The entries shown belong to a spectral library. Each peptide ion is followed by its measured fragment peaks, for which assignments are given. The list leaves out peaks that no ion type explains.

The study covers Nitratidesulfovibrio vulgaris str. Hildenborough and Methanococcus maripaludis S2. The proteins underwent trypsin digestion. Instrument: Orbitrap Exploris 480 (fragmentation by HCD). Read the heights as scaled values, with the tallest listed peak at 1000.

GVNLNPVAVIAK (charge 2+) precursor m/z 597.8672
129.102 502 <a2>;
147.113 77 <y1>;
157.097 192 <b2>;
200.140 212 <y2-H2O>;
218.151 74 <y2>;
228.135 182 <int. NL>;
268.166 73 <int. PVA>;
271.141 522 <b3>;
331.235 104 <y3>;
356.231 84 <a4>;
367.236 163 <int. PVAV>;
384.226 78 <b4>;
430.301 78 <y4>;
501.338 84 <y5>;
697.463 1000 <y7>;
811.505 492 <y8>;
924.593 149 <y9>;
1038.632 122 <y10>
Match confidence: confident